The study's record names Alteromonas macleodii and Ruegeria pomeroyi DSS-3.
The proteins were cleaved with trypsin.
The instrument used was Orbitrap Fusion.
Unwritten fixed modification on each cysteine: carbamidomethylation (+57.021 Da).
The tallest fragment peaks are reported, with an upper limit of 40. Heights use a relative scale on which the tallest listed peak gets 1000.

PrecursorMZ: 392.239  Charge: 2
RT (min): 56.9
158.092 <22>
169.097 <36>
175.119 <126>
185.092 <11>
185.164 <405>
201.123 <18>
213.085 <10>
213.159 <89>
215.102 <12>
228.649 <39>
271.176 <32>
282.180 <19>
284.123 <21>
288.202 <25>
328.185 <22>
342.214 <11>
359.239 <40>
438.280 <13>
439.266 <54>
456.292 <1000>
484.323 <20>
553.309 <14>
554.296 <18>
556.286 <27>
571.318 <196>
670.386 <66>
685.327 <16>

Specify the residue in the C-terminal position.
Arginine, symbol R.

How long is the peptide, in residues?
7 residues.

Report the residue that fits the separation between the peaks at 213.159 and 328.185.
The spacing of 115.026 matches aspartate (D), whose residue mass is 115.027.

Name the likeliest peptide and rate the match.
LVDPALR
Probability correct: 99%

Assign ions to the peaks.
{"y(1)-NH3": 158.092, "internal-PA": 169.097, "y(1)": 175.119, "internal-DP-CO": 185.092, "a(2)": 185.164, "internal-DP": 213.085, "b(2)": 213.159, "internal-VD": 215.102, "y(4)++": 228.649, "y(2)-NH3": 271.176, "internal-PAL": 282.180, "internal-DPA": 284.123, "y(2)": 288.202, "b(3)": 328.185, "y(3)-NH3": 342.214, "y(3)": 359.239, "y(4)-H2O": 438.280, "y(4)-NH3": 439.266, "y(4)": 456.292, "y(5)-H2O": 553.309, "y(5)-NH3": 554.296, "y(5)": 571.318, "y(6)": 670.386}